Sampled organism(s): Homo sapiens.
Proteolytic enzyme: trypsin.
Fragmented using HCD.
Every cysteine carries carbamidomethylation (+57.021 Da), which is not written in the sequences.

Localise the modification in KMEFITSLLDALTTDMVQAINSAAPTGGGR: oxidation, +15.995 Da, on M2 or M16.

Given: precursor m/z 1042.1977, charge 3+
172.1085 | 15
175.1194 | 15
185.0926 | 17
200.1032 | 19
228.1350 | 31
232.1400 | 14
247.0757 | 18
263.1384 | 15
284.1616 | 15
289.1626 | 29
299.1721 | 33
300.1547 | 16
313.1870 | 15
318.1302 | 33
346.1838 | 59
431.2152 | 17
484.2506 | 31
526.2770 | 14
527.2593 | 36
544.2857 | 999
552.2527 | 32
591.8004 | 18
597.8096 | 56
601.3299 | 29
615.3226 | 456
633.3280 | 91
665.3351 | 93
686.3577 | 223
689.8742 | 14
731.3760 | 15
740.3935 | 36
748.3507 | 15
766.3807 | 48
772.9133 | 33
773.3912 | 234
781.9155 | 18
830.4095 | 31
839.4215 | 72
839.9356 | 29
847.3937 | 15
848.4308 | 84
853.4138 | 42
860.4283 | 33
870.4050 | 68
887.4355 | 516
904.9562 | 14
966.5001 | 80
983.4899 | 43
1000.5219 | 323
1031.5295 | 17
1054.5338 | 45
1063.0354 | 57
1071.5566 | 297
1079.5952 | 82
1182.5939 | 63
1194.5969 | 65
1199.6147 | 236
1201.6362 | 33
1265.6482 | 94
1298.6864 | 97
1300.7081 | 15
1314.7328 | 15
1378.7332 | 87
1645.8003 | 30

The ions b11++ at 633.3280, b5 at 665.3351 and b11 at 1265.6482 fit M2 and not M16. It sits on M2: KM(+15.99)EFITSLLDALTTDMVQAINSAAPTGGGR.

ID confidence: 99%
Ions assigned: {"544.2857": "y6", "887.4355": "y10", "615.3226": "y7", "1000.5219": "y11", "1071.5566": "y12", "1199.6147": "y13", "773.3912": "y9", "686.3577": "y8", "1298.6864": "y14", "1265.6482": "b11", "665.3351": "b5", "633.3280": "b11++", "1378.7332": "b12", "848.4308": "b15++", "966.5001": "b8", "839.4215": "b15-H2O++", "870.4050": "y10-NH3", "1182.5939": "y13-NH3", "346.1838": "y4", "1063.0354": "b19++", "597.8096": "b10++", "766.3807": "b6", "1054.5338": "y12-NH3", "983.4899": "y11-NH3", "853.4138": "b7", "527.2593": "y6-NH3", "740.3935": "b13++", "299.1721": "int. VQA", "318.1302": "int. TTD", "552.2527": "b4", "228.1350": "int. VQ", "1645.8003": "y17", "289.1626": "y3", "200.1032": "int. QA", "781.9155": "b14-H2O++", "247.0757": "int. DM", "591.8004": "y13-NH3++", "431.2152": "int. LTTD", "300.1547": "int. LDA", "1314.7328": "b12-CH4SO", "313.1870": "int. QAI", "172.1085": "int. QA-CO", "175.1194": "y1", "689.8742": "b12++", "526.2770": "y6-H2O", "232.1400": "y2"}